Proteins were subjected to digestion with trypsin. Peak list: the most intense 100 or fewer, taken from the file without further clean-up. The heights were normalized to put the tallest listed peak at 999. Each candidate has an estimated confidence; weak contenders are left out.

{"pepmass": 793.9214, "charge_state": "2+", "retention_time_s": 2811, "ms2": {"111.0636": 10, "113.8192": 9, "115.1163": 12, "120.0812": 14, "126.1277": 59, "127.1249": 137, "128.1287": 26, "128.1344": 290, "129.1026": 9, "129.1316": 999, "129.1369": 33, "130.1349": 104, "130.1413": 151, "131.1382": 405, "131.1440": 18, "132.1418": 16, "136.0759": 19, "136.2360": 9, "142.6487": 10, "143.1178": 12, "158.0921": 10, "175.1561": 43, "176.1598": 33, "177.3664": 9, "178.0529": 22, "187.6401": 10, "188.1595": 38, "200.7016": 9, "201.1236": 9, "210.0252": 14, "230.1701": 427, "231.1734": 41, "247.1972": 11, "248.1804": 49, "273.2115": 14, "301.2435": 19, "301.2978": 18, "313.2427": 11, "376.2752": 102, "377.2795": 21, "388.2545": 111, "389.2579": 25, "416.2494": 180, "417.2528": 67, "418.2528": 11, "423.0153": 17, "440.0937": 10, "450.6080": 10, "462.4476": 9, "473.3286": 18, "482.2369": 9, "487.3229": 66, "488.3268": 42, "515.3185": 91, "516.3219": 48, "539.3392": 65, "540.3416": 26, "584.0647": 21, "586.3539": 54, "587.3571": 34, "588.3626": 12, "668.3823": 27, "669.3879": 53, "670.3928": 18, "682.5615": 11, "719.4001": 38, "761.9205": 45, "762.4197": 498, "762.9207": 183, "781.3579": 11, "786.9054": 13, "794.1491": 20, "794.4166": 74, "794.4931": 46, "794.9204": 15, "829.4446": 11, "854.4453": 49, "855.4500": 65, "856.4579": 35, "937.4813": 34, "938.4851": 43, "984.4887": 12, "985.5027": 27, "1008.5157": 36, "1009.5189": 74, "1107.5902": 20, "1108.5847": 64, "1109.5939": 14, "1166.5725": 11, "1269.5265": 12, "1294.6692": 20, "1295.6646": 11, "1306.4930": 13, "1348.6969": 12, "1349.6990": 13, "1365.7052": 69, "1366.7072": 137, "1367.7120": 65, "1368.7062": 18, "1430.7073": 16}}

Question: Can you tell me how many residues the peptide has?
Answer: A total of 9 residues.

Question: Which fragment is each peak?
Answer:
y1: 376.28
y2: 539.34
y3: 668.38
y5: 854.45
b1: 416.25
b2: 515.32
b3: 586.35
y6-CH4SO: 937.48
y7-CH4SO: 1008.52
y8-CH4SO: 1107.59
b4-CH4SO: 669.39
b6-CH4SO: 855.45
a1: 388.25
a2: 487.32
p-CH4SO²⁺: 761.92
imm. Y: 136.08
cleaved tag: 230.17
reporter: 126.13
reporter: 127.12
reporter: 128.13
reporter: 128.13
reporter: 129.13
reporter: 129.14
reporter: 130.13
reporter: 130.14
reporter: 131.14
reporter: 131.14
reporter+i: 132.14
cleaved tag+i: 231.17
y1+i: 377.28
a1+i: 389.26
b1+i: 417.25
b1+2i: 418.25
a2+i: 488.33
b2+i: 516.32
y2+i: 540.34
b3+i: 587.36
b3+2i: 588.36
b4-CH4SO+i: 670.39
b6-CH4SO+i: 856.46

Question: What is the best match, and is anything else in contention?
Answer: [+229.1629]-WVAM[+15.9949]GEEYK[+229.1629] - 99%

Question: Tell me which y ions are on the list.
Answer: y1, y2, y3 and y5.

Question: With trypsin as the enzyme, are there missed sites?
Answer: Zero missed sites.

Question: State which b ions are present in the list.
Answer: b1, b2 and b3.

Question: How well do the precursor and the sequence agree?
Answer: Expected m/z 793.9181; deviation +4.2 ppm.